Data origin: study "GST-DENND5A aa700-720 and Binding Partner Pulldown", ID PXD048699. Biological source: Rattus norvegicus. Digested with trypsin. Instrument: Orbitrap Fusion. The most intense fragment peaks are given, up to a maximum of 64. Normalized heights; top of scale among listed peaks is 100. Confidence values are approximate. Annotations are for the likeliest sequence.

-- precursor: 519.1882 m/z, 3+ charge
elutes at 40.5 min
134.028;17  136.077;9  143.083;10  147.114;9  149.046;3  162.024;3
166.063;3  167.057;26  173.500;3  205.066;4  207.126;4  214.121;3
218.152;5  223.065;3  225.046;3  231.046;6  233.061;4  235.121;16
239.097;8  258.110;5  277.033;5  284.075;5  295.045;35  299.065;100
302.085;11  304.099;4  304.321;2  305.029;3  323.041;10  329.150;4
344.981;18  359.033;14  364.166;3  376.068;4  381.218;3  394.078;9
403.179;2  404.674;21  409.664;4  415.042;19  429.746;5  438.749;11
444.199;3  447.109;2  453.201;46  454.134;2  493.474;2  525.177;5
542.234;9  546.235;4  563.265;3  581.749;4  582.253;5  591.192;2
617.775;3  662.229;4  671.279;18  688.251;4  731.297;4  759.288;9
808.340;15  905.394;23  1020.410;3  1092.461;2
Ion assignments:
134.03 → a1
136.08 → immonium Y
143.08 → int. AA
147.11 → y1
205.07 → int. C(cm)A-CO
207.13 → int. PH-CO
214.12 → int. AAA
218.15 → y2
233.06 → int. C(cm)A
235.12 → int. PH
258.11 → int. AAD
295.05 → a2
304.10 → int. C(cm)AA
305.03 → b2-H2O
323.04 → b2
329.15 → int. AAAD
364.17 → int. PHE
376.07 → b3-H2O
381.22 → y3
394.08 → b3
404.67 → y6++
444.20 → y7-H2O++
447.11 → b4-H2O
453.20 → y7++
454.13 → int. EC(cm)Y
542.23 → y4
546.24 → y9++
581.75 → y10++
582.25 → y10++ M+1
591.19 → int. HEC(cm)Y
671.28 → y5
688.25 → int. PHEC(cm)Y
759.29 → int. PHEC(cm)YA
808.34 → y6
905.39 → y7
Peptide: C(cm)C(cm)AAADPHEC(cm)YAK, 0.99
Mods: carboxymethylation on C1, carboxymethylation on C2 and carboxymethylation on C10; Calculated monoisotopic mass: 1554.5425 Da; Share of listed intensity explained: 54%; Backbone bonds with an ion: 10 of 12; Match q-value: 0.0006; Protein: Albumin (ALB, P02768); Residues the ladder does not order: A5-D6